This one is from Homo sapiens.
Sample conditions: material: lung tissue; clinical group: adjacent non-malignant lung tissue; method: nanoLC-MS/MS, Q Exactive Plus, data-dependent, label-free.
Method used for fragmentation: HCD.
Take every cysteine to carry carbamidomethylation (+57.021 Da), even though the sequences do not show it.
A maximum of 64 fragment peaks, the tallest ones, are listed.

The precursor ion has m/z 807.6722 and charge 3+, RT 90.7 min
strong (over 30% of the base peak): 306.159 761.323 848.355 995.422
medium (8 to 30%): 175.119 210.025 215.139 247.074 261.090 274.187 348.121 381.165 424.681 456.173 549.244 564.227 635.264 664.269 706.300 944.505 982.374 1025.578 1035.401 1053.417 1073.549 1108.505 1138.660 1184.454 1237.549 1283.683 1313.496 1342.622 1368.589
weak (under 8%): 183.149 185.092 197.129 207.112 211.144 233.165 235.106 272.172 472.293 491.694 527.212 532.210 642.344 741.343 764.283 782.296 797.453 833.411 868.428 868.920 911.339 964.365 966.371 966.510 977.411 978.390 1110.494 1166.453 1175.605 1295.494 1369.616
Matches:
#1 MDTPSSYEAAMELFSPDQDMR: 99%
Monoisotopic mass: 2419.9970 Da
Error: -0.9 ppm
Bonds covered: 16 of 20
From protein: Uteroglobin (SCGB1A1, P11684)
Residues: 36-56
Observed mass: 2419.995 Da
Order taken from the database: M1-D2, P4-S5, S6-Y7, Q18-D19
Fragment matches: 175.119 [y1+] | 306.159 [y2+] | 549.244 [y4+] | 664.269 [y5+] | 761.323 [y6+] | 381.165 [y6++] | 848.355 [y7+] | 424.681 [y7++] | 995.422 [y8+] | 1108.505 [y9+] | 1237.549 [y10+] | 1368.589 [y11+] | 247.074 [b2+] | 348.121 [b3+] | 532.210 [b5+] | 782.296 [b7+] | 911.339 [b8+] | 982.374 [b9+] | 1053.417 [b10+] | 1184.454 [b11+] | 1313.496 [b12+] | 977.411 [y8-H2O+] | 978.390 [y8-NH3+] | 764.283 [b7-H2O+] | 964.365 [b9-H2O+] | 1035.401 [b10-H2O+] | 1166.453 [b11-H2O+] | 1295.494 [b12-H2O+] | 185.092 [int(PS)] | 207.112 [int(FS-CO)] | 235.106 [int(FS)] | 261.090 [int(ME)] | 456.173 [int(PDQD)] | 564.227 [int(PSSYE)] | 635.264 [int(PSSYEA)]